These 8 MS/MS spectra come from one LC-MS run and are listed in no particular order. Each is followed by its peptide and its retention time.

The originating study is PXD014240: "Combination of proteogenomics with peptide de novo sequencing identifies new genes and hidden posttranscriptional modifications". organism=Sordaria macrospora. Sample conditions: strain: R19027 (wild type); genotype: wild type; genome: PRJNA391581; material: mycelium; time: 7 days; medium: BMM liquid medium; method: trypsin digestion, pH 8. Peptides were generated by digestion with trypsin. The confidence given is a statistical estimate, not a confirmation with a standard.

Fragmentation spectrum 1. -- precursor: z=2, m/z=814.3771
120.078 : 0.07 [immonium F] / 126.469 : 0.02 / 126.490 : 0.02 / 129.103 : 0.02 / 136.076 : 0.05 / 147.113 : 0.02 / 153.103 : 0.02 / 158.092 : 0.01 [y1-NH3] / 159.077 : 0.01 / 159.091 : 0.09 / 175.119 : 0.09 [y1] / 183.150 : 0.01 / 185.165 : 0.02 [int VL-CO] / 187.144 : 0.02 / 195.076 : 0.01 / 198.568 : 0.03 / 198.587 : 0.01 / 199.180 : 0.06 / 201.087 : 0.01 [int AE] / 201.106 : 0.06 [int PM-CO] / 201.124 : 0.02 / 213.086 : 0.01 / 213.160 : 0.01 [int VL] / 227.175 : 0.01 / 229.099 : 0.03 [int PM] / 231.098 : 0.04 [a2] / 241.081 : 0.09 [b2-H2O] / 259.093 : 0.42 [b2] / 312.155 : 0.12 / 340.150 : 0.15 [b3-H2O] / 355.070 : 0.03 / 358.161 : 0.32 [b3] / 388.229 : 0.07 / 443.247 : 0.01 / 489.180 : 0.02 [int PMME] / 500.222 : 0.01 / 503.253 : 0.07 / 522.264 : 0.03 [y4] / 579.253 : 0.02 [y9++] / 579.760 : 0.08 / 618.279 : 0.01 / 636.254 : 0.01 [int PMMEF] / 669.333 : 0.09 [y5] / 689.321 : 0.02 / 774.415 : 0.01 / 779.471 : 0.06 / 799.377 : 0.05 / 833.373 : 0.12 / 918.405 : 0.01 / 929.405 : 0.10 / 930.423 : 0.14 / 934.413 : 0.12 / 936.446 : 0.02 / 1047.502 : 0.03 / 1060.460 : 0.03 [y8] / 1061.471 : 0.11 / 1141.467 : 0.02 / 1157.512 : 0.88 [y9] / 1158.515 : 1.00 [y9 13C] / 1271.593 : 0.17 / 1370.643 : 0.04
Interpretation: EEVLPMMEFFAER (prob. 0.99)
Eluted at 93.4 min

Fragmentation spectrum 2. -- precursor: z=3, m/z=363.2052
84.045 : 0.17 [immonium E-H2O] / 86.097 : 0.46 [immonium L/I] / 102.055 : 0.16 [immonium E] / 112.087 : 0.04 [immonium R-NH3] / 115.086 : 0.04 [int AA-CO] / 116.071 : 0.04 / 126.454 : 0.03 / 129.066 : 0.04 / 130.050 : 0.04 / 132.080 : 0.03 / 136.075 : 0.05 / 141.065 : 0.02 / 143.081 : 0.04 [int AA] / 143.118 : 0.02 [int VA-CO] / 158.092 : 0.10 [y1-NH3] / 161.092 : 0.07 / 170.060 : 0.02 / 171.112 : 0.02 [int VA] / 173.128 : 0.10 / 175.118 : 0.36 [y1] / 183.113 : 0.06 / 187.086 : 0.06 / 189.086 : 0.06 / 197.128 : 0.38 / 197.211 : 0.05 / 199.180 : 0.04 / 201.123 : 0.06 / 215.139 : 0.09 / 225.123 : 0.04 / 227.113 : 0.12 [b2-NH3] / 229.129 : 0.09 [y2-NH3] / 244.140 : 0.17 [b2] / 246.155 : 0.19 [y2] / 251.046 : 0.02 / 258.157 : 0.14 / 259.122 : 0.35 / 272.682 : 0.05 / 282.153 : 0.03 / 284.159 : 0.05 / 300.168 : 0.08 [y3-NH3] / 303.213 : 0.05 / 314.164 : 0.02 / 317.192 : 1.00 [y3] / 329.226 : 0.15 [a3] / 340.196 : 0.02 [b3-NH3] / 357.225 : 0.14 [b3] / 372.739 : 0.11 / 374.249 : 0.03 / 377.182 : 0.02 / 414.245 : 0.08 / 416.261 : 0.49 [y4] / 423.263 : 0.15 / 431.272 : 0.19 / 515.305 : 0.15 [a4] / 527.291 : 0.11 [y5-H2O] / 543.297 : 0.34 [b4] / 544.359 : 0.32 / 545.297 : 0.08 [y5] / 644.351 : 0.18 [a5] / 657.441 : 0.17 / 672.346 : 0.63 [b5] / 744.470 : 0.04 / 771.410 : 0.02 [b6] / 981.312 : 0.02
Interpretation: SRLWEVAAR (prob. 0.99)
Eluted at 26.2 min

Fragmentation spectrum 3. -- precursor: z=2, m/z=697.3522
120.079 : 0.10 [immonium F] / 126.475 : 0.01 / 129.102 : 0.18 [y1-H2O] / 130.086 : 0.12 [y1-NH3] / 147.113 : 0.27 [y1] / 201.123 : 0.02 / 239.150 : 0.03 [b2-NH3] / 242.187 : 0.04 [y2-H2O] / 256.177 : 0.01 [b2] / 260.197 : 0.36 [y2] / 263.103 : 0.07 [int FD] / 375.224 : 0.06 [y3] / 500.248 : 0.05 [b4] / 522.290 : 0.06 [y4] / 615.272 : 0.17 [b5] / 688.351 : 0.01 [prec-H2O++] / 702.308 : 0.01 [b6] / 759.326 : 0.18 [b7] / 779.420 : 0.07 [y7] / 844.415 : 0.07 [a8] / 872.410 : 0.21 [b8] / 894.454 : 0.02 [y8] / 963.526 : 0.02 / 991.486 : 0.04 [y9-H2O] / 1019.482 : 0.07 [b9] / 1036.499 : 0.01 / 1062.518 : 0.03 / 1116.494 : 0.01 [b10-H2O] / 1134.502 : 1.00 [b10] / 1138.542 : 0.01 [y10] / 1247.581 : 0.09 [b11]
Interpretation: VREDDSGIFDIK (prob. 0.99)
Eluted at 39.4 min

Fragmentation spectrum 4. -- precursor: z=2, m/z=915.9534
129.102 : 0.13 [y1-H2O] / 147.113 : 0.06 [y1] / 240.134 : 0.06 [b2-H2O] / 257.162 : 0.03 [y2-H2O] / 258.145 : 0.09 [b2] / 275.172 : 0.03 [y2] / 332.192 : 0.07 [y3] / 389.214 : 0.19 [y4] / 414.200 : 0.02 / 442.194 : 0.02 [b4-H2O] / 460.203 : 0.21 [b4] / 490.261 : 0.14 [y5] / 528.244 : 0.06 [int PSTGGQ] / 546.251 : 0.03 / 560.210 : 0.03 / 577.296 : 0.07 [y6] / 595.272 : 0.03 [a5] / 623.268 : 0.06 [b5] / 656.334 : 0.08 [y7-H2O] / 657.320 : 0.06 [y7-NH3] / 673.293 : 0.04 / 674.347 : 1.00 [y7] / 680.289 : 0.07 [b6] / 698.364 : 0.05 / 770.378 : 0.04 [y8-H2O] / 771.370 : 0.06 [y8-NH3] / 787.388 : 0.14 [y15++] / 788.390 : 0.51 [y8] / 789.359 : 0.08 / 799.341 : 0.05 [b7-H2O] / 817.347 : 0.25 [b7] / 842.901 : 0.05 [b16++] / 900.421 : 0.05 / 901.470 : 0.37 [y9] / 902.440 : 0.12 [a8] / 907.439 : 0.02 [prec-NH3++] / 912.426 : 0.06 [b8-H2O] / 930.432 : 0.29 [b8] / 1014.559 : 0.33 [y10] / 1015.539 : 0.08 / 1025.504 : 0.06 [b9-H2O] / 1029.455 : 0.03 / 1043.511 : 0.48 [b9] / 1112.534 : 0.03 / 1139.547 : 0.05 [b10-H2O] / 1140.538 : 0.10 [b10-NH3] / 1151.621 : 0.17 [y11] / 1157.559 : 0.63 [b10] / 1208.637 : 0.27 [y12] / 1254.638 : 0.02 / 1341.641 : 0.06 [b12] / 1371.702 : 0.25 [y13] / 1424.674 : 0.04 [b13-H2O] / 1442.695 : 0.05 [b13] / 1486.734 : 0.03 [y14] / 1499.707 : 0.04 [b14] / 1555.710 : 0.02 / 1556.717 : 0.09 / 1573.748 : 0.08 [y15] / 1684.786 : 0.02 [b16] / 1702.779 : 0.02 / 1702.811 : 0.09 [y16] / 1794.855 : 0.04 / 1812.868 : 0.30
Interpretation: KESDYGHLLNPSTGGQK (prob. 0.99)
Eluted at 20.9 min

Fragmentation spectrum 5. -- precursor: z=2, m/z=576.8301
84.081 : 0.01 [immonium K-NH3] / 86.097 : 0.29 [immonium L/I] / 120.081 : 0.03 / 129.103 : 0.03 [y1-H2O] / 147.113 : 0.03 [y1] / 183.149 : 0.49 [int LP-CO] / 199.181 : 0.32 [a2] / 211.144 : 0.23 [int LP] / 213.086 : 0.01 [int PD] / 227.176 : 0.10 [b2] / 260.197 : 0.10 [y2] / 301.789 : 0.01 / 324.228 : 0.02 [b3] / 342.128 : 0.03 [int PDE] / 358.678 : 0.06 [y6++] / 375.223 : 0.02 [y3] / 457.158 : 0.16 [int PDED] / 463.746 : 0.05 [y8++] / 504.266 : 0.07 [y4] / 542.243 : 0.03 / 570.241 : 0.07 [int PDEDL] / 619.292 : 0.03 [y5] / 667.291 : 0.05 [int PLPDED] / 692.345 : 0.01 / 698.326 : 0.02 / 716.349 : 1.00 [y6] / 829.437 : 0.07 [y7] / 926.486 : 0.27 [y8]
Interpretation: LLPLPDEDLK (prob. 0.99)
Eluted at 57.4 min

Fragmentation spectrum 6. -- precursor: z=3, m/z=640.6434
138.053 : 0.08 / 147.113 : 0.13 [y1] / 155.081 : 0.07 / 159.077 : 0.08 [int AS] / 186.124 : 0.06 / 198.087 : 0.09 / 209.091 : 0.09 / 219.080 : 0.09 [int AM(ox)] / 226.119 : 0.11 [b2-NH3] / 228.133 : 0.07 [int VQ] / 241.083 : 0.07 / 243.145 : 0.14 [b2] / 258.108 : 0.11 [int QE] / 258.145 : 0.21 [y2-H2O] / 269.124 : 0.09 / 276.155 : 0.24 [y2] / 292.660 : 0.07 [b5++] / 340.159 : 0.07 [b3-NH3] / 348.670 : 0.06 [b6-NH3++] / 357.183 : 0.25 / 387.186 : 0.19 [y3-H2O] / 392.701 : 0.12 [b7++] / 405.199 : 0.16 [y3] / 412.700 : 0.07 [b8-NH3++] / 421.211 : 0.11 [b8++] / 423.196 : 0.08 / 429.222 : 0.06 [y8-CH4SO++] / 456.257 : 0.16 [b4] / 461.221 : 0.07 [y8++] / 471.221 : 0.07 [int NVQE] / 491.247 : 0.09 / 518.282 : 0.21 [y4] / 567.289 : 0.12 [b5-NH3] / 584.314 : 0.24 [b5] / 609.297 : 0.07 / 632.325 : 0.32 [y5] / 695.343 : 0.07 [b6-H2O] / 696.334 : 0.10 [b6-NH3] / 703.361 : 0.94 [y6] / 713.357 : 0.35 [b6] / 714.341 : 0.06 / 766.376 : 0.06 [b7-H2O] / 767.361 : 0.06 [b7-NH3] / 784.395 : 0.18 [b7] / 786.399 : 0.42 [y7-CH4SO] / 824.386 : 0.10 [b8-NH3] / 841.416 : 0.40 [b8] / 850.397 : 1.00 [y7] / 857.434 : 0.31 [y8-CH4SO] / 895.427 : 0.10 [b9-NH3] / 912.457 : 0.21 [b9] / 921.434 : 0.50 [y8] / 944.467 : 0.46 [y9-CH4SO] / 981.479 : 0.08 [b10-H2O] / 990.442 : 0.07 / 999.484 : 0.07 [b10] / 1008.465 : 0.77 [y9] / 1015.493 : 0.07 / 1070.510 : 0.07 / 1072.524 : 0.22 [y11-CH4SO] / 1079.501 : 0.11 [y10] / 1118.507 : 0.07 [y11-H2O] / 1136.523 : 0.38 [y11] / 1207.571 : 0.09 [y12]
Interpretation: NKNVQEAGASAM(ox)ANLEEK (prob. 0.99)
Eluted at 14.6 min

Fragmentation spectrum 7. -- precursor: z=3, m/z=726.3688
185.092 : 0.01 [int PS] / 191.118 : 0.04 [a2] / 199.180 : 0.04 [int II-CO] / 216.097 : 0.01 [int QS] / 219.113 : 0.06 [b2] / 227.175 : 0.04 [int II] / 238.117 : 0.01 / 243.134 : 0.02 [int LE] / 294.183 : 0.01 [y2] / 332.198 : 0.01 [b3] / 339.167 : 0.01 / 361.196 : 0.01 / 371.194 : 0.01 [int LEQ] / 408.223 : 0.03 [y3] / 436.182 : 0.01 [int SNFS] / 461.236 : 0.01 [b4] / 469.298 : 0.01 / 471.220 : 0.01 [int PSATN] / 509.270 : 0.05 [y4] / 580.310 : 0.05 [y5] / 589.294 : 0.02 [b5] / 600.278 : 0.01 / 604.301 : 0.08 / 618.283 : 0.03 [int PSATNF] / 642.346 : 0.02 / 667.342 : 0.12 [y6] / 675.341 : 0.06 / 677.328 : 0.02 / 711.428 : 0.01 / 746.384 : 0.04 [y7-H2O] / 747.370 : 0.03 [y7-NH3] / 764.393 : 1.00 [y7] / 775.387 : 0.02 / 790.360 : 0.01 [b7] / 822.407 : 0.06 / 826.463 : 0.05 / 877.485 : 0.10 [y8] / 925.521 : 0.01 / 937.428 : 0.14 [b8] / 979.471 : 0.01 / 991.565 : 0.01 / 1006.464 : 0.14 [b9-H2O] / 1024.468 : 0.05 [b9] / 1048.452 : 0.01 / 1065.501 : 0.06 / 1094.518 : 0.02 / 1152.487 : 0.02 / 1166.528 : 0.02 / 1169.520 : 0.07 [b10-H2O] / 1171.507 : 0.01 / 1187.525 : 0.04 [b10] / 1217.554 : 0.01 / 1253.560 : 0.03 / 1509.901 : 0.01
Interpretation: AFLEQSNFSYIIPSATNFK (prob. 0.99)
Probable second peptide in the scan: ALKDLGIDVSTQDFAGWWR, 3+, precursor 726.71. Ions: 361.196 [y2], 604.301 [y4], 822.407 [y6], 826.463 [b8], 1166.528 [y9], 1253.560 [y10]
Eluted at 84.5 min

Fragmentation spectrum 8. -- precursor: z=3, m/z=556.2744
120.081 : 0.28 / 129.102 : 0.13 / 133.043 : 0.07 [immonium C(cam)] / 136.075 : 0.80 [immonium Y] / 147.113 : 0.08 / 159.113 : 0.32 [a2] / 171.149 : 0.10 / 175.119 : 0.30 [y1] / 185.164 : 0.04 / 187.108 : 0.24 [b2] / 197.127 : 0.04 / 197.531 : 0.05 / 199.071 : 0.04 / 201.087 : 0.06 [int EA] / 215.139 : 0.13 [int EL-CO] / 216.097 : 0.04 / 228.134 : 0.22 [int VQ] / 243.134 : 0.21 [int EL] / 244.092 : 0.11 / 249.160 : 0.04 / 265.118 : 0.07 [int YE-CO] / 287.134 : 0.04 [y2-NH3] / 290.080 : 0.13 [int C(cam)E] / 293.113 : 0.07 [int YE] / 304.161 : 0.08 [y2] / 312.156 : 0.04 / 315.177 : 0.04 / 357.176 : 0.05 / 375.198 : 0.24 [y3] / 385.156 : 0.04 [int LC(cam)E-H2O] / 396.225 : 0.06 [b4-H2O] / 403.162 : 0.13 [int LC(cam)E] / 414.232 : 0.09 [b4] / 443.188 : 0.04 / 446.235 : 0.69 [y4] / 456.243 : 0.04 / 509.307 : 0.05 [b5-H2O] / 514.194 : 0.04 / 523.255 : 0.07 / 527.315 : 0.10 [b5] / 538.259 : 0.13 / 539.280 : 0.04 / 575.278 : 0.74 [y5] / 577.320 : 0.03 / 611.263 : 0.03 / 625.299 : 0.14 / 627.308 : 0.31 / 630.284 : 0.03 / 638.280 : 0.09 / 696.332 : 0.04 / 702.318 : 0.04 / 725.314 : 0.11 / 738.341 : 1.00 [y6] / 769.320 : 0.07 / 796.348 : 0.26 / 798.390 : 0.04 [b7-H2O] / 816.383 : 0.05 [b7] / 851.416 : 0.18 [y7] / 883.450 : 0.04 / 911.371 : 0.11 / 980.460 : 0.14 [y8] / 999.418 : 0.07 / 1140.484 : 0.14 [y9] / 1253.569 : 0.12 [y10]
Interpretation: SVVQLC(cam)ELYEAAER (prob. 0.99)
Eluted at 66.3 min